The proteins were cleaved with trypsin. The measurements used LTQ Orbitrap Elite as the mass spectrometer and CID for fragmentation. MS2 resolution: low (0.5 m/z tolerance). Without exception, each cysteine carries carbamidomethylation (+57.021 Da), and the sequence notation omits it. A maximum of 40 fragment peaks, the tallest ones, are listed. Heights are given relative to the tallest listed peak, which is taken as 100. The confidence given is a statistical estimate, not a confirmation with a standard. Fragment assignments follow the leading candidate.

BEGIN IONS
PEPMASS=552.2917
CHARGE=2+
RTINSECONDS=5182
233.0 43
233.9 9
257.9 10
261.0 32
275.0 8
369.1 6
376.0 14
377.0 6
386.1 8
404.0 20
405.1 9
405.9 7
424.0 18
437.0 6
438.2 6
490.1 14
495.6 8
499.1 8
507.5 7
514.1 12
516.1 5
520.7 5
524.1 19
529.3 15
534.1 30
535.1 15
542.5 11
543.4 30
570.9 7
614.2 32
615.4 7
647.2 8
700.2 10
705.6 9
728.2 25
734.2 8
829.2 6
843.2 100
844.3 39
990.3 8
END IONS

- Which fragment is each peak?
  275.0 [y2 +QK]; 404.0 [y3 +E]; 614.2 [y5 +PL]; 728.2 [y6 +N]; 843.2 [y7 +D]; 990.3 [y8 +F]; 495.6 [y8++]; 261.0 [b2 +LF]; 376.0 [b3 +D]; 490.1 [b4 +N]; 700.2 [b6 +PL]; 829.2 [b7 +E]; 386.1 [y3-H2O]; 499.1 [y4-H2O]; 233.0 [a2]; 543.4 [precursor-H2O++]; 615.4 [y5 13C]; 844.3 [y7 13C]

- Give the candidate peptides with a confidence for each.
  LFDNPLEQK, 0.99

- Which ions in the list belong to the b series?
  b2, b3, b4, b6 and b7.

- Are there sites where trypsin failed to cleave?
  No, none.